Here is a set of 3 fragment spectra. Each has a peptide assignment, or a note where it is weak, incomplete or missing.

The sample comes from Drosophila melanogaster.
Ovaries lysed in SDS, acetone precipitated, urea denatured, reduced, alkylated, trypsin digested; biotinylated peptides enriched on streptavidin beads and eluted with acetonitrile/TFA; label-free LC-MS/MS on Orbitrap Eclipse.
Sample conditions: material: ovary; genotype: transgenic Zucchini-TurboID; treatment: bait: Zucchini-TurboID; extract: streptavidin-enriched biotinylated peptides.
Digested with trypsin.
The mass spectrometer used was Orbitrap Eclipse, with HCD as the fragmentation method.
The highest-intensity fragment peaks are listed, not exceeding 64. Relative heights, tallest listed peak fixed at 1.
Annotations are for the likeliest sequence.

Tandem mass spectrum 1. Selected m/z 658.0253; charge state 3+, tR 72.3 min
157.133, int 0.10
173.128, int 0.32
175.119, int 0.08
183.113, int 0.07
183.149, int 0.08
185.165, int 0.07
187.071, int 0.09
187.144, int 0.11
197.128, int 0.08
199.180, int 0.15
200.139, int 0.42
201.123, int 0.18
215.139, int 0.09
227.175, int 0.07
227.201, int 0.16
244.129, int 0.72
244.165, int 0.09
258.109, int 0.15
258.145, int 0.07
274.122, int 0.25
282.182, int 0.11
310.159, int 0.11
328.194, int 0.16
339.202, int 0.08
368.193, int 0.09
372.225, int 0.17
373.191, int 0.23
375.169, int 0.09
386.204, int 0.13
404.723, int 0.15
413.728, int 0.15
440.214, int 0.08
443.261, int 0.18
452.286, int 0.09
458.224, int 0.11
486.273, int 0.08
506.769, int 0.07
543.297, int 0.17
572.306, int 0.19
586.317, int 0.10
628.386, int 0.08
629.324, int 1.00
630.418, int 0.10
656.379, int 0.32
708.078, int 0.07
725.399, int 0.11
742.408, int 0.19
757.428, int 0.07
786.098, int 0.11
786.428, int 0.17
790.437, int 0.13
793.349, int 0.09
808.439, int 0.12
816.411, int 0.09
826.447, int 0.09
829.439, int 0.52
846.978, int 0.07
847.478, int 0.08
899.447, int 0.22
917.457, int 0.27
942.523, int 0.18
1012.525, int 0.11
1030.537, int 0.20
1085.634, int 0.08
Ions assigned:
173.13  IS-CO internal
183.11  IS-H2O internal
187.07  GE internal
187.14  TL-CO internal
197.13  TL-H2O internal
199.18  LI-CO internal
200.14  AK internal
201.12  IS internal
215.14  TL internal
227.18  LI internal
244.13  y2
258.11  GEA internal
258.15  SLG internal
274.12  b2
372.23  y3
373.19  b3
375.17  LC(cam)T internal
386.20  GEAK internal
443.26  y4
486.27  b4
543.30  b5
572.31  y5
628.39  a6
629.32  y6
656.38  b6
742.41  y7
816.41  b7
829.44  y8
899.45  b8-H2O
917.46  b8
942.52  y9
1012.53  b9-H2O
1030.54  b9
Peptide call: LC(cam)VLGLC(cam)TLISLGEAKPQ
P(correct): 99%
Observed mass: 1971.054 Da

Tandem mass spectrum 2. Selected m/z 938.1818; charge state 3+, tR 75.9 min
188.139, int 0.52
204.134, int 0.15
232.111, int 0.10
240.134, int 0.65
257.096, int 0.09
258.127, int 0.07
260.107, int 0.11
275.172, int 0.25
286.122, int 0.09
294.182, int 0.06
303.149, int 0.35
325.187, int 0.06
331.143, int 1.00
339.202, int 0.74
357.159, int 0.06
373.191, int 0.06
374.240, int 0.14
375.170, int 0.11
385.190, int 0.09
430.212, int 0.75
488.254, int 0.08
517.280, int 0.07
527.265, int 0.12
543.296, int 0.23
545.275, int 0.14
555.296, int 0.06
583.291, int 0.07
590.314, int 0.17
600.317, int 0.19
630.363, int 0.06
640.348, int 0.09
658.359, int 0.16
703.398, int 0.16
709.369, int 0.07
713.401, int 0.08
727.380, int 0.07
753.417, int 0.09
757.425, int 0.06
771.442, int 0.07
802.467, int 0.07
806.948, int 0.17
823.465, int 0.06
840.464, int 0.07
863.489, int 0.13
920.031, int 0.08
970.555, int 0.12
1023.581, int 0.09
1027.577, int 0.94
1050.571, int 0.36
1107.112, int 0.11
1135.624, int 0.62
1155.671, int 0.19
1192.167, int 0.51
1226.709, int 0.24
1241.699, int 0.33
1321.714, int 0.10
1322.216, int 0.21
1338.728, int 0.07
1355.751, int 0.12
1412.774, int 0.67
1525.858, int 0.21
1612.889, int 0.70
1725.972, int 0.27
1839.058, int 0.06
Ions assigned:
204.13  y2
232.11  C(cam)V-CO internal
260.11  C(cam)V internal
275.17  y3
303.15  a2
325.19  PQV internal
331.14  b2
357.16  LC(cam)T-H2O internal
373.19  C(cam)VL internal
374.24  y4
375.17  LC(cam)T internal
430.21  b3
488.25  LC(cam)TL internal
543.30  b4
590.31  y6
600.32  b5
703.40  y7
713.40  b6
802.47  y8
806.95  y16^2+
863.49  y17^2+
920.03  y18^2+
970.56  y19^2+
1027.58  y10
1050.57  y20^2+
1107.11  y21^2+
1135.62  y22^2+
1155.67  y11
1192.17  y23^2+
1226.71  y12
1241.70  y24^2+
1321.71  y25^2+
1322.22  y25^2+ iso1
1338.73  y13-NH3
1355.75  y13
1412.77  y14
1525.86  y15
1612.89  y16
1725.97  y17
1839.06  y18
Peptide call: (cam)-LC(cam)VLGLC(cam)TLISLGEAKPQVLSEVAGK
P(correct): 80%
Observed mass: 2811.524 Da

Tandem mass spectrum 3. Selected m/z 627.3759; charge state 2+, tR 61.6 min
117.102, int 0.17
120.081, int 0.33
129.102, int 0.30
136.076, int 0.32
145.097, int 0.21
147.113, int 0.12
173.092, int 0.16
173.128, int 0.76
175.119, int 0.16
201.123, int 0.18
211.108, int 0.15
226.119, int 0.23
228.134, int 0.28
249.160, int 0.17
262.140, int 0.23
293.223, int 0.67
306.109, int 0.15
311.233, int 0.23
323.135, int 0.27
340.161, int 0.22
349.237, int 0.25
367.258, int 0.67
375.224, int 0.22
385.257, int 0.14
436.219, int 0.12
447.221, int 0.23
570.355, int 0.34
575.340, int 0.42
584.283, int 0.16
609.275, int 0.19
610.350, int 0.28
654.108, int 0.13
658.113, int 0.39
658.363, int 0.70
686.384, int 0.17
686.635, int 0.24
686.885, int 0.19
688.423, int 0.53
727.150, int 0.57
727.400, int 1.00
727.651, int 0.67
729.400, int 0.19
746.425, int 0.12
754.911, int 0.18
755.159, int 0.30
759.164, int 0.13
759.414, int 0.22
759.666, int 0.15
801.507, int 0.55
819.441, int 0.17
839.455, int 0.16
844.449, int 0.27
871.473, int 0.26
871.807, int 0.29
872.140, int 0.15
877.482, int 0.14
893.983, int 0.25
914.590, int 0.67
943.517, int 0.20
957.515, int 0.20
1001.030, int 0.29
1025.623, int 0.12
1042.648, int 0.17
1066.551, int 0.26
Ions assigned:
129.10  y1-H2O
147.11  y1
262.14  y2
323.14  b3-NH3
340.16  b3
375.22  y3
436.22  b4-NH3
570.36  y10^2+
575.34  y5
688.42  y6
801.51  y7
914.59  y8
1025.62  y9-NH3
1042.65  y9
Peptide call: NPQLLLSILDK
P(correct): 99%
Observed mass: 1252.737 Da